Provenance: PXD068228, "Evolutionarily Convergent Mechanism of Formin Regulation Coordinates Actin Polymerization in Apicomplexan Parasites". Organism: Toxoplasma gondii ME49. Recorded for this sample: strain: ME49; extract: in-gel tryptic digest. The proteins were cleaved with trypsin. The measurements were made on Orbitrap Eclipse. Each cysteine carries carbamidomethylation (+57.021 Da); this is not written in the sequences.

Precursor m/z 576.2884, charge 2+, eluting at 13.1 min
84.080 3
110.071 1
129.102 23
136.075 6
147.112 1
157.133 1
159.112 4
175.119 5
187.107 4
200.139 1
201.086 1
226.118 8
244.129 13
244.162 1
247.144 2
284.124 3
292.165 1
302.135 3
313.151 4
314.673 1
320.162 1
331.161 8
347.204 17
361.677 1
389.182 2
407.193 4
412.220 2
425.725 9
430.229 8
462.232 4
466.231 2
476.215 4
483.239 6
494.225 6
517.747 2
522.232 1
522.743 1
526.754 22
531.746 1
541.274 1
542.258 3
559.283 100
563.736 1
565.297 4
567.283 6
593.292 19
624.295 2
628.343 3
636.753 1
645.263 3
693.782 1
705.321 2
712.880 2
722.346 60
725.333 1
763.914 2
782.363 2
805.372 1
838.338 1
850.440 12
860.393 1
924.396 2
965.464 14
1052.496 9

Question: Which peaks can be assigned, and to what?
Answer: y1 = 175.119, y3 = 347.204, y4 = 462.232, y5 = 559.283, y6 = 722.346, y6++ = 361.677, y7 = 850.440, y7++ = 425.725, y8 = 965.464, y8++ = 483.239, y9 = 1052.496, y9++ = 526.754, b2 = 187.107, b3 = 302.135, b4 = 430.229, b5 = 593.292, b7 = 805.372, y5-H2O = 541.274, y5-NH3 = 542.258, y6-NH3 = 705.321, y9-H2O++ = 517.747, b3-H2O = 284.124, b4-H2O = 412.220, a2 = 159.112, a5 = 565.297, p-H2O++ = 567.283, int DK = 244.129, int KY = 292.165, int SDK-H2O = 313.151, int SDK = 331.161, int DKY = 407.193, int SDKY = 494.225, imm(K-NH3) = 84.080, imm(Y) = 136.075

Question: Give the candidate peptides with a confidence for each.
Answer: VSDKYPDTAR 99%

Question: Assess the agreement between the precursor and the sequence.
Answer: Computed m/z 576.2882, giving +0.3 ppm error.

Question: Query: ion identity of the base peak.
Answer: The signal at m/z 559.283 corresponds to y5, namely the last 5 residues (PDTAR), charge 1+.